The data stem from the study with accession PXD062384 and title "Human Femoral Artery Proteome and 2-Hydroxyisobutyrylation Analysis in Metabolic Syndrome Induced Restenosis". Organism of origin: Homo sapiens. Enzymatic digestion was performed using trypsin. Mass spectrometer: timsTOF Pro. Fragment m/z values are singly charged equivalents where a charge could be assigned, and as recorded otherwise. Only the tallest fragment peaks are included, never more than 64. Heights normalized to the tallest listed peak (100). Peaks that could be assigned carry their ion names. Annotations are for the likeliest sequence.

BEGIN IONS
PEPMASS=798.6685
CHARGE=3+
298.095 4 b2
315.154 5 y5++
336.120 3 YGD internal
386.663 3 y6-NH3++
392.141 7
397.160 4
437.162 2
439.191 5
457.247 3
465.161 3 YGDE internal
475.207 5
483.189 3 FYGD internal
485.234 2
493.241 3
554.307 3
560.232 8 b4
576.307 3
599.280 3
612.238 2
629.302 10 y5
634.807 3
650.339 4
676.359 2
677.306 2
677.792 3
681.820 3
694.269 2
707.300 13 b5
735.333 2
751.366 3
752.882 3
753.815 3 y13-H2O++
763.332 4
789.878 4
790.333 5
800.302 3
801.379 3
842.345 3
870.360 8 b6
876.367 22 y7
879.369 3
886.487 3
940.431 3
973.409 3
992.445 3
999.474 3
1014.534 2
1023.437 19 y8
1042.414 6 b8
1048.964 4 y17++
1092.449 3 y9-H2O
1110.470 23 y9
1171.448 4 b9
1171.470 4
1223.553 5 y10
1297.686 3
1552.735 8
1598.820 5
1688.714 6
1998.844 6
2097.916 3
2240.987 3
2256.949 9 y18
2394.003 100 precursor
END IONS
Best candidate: HC(cam)VYFYGDEISFSC(cam)HETSR
Estimated confidence: firm, 99%
Runners-up: none
Molecular formula: C104H144N28O34S2; Calculated monoisotopic mass: 2392.9841 Da; Precursor mass error: -0.2 ppm; Protein match: C4b-binding protein alpha chain (C4BPA, P04003); Taxon: Homo sapiens; Neutral mass: 2392.984 Da; Residues whose order the peaks leave open: V3-Y4, G7-D8, S13-C14, H15-R19